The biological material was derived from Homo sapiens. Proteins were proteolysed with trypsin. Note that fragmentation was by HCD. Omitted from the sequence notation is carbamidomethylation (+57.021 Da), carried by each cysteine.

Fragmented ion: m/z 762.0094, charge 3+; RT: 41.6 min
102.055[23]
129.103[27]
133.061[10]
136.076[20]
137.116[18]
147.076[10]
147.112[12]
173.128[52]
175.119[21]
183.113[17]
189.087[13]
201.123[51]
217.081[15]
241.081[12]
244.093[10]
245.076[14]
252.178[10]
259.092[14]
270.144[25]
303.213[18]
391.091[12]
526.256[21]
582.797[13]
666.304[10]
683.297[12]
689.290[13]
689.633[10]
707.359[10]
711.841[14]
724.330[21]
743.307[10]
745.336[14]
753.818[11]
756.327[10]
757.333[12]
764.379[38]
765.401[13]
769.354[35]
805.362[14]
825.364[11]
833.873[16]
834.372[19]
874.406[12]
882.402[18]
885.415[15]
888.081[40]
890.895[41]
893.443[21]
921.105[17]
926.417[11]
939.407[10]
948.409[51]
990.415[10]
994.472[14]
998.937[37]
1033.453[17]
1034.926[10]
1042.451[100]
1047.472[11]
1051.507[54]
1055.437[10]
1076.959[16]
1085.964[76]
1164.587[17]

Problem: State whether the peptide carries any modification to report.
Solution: No, there is none to report.

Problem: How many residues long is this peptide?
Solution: Residue count: 21.

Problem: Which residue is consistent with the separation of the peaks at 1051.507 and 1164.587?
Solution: gap=113.080; residue=leucine or isoleucine (L/I); residue mass=113.084

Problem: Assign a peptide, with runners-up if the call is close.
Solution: LSSTDNEDEELGTEGSTSEKR
Match probability: 0.99

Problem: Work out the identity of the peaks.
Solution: {"1042.451": "y19^2", "1085.964": "y20^2", "1051.507": "y10", "173.128": "a2", "201.123": "b2", "948.409": "y17^2", "890.895": "y16^2", "764.379": "y7", "998.937": "y18^2", "769.354": "y14^2", "270.144": "b3-H2O", "102.055": "Imm-E", "893.443": "y8", "175.119": "y1", "526.256": "y10^2", "834.372": "y15^2 isotope", "303.213": "y2", "1033.453": "y19-H2O^2", "1164.587": "y11", "183.113": "b2-H2O", "1076.959": "y20-H2O^2", "833.873": "y15^2", "217.081": "TD internal", "994.472": "y9", "245.076": "ED internal", "711.841": "y13^2", "259.092": "EE internal", "189.087": "ST internal", "582.797": "y11^2", "241.081": "EE-H2O internal", "825.364": "y15-NH3^2", "990.415": "y18-NH3^2", "756.327": "precursor-NH3^3", "1055.437": "b20^2", "707.359": "y6", "939.407": "y17-H2O^2", "244.093": "NE internal"}